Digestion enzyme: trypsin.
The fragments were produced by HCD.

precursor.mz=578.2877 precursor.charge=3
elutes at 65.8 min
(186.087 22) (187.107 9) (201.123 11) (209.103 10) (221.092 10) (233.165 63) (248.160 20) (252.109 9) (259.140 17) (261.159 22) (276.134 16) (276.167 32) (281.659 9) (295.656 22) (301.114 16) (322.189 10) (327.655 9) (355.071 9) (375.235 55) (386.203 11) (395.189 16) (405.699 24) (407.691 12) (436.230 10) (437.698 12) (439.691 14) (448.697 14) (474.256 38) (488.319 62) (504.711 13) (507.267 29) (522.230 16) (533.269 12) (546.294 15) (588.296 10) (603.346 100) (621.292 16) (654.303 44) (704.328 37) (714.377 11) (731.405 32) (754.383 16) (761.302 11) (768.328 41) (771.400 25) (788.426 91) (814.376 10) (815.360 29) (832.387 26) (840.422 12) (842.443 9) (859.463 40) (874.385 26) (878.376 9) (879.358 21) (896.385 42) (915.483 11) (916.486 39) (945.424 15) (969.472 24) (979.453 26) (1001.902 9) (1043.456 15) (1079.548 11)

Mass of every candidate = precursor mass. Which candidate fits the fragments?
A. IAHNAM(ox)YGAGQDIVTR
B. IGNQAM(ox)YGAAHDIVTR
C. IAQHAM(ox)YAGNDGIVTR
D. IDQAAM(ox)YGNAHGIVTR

IAHNAM(ox)YGAGQDIVTR, candidate A. Count of matched b and y ions: 17 for A, 4 for B, 4 for C and 3 for D.

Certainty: 0.99
Fragment assignments:
| m/z | ion |
|---|---|
| 186.087 | internal NA |
| 201.123 | internal VT |
| 209.103 | internal AH |
| 221.092 | internal YG |
| 252.109 | internal HN |
| 259.140 | y2-NH3 |
| 276.167 | y2 |
| 301.114 | internal GQD |
| 322.189 | b3 |
| 327.655 | b6++ |
| 375.235 | y3 |
| 386.203 | y7-NH3++ |
| 436.230 | b4 |
| 437.698 | b8++ |
| 488.319 | y4 |
| 507.267 | b5 |
| 603.346 | y5 |
| 654.303 | b6 |
| 714.377 | y6-NH3 |
| 731.405 | y6 |
| 771.400 | y7-NH3 |
| 788.426 | y7 |
| 842.443 | y8-NH3 |
| 859.463 | y8 |
| 874.385 | b8 |
| 916.486 | y9 |
| 945.424 | b9 |
| 1079.548 | y10 |
Probably mixed in: IFQM(ox)M(ox)PETK (2+), giving y2 248.160, b2 261.159, y4 474.256, y5 621.292, y6 768.328, y7 896.385, y8 1043.456